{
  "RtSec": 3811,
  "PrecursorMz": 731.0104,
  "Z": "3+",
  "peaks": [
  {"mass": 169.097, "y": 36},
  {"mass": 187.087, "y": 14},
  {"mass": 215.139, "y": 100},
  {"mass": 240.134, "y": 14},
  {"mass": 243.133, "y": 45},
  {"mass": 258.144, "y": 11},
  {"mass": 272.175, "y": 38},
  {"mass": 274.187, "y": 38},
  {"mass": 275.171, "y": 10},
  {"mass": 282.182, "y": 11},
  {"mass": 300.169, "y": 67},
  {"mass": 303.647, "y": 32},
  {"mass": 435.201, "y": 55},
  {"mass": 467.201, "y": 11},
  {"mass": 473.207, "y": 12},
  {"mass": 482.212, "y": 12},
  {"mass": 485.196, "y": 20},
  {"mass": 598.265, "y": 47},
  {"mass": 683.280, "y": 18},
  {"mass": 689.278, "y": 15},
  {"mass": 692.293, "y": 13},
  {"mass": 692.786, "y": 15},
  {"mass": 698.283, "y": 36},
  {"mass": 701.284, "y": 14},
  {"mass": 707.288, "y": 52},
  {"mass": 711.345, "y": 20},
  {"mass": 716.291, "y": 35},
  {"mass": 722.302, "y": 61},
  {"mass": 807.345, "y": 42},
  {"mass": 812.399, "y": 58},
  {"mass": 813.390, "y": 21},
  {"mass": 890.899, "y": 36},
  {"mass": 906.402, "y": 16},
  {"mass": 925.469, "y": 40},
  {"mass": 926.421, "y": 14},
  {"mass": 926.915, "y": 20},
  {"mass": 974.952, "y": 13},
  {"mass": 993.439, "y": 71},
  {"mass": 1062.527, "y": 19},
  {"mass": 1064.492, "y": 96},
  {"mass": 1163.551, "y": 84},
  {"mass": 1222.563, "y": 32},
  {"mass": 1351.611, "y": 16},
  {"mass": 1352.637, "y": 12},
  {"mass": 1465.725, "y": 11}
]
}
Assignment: IEPASNDLEC(+57.02)HLTLYC(+57.02)QK [high]
PTMs: carbamidomethylation on C10 and carbamidomethylation on C16
Formula: C93H147N25O32S2
Theoretical neutral mass: 2190.0085 Da
Error: +0.4 ppm
Share of listed intensity explained: 38%
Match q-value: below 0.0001
From protein: Tellurite resistance protein (SMU_1645, Q8DSW3)
Neutral mass: 2190.009 Da
Stretches of unproven order: I1-E2, S5-L8, Q17-K18
Annotated peaks:
a2+: 215.139
b2+: 243.133
y2-NH3+: 258.144
y2+: 275.171
y3+: 435.201
int(PASND): 485.196
y4+: 598.265
y5+: 711.345
y6+: 812.399
y14++: 890.899
y7+: 925.469
y15++: 926.421
y15++ 13C: 926.915
y16++: 974.952
y8+: 1062.527
y9+: 1222.563
y10+: 1351.611

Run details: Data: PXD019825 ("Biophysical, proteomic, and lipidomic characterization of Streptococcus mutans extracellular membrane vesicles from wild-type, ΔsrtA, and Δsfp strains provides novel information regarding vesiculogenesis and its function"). Source species: Streptococcus mutans serotype C. The sample: material: cytoplasmic membrane; medium: Terleckyj defined medium; genotype: sfp deletion. Digested with trypsin. Acquired on Q Exactive HF.